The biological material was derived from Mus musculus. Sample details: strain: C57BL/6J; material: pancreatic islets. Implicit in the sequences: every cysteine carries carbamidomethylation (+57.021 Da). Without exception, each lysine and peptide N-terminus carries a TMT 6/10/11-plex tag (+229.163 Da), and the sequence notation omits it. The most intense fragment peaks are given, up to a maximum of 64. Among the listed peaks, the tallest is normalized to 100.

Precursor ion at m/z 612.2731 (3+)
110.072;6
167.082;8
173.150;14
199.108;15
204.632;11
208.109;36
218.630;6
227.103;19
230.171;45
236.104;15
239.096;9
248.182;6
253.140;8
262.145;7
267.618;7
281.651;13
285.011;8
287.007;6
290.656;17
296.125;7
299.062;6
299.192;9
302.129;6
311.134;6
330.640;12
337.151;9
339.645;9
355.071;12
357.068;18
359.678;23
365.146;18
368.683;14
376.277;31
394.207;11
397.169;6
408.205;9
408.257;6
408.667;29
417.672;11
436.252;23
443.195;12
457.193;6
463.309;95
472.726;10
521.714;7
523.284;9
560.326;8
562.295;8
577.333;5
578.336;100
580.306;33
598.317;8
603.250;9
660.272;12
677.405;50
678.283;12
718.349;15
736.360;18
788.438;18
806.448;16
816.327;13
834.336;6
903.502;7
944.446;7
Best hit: S(+79.97)HSGSS(+79.97)PEVDSK [0.80]; or S(+79.97)HSGS(+79.97)SPEVDSK [0.15]
Taxon: Mus musculus
Explained peaks (top candidate): 376.277 [y1], 463.309 [y2], 578.336 [y3], 677.405 [y4], 806.448 [y5], 903.502 [y6], 397.169 [b1], 267.618 [b2²⁺], 311.134 [b3²⁺], 678.283 [b4], 339.645 [b4²⁺], 560.326 [y3-H2O], 788.438 [y5-H2O], 436.252 [b2-H3PO4], 218.630 [b2-H3PO4²⁺], 523.284 [b3-H3PO4], 603.250 [b3-H2O], 262.145 [b3-H3PO4²⁺], 302.129 [b3-H2O²⁺], 580.306 [b4-H3PO4], 660.272 [b4-H2O], 290.656 [b4-H3PO4²⁺], 330.640 [b4-H2O²⁺], 834.336 [b6-H3PO4], 417.672 [b6-H3PO4²⁺], 199.108 [int(PE-CO)], 227.103 [int(PE)], 110.072 [immonium H], 230.171 [whole tag]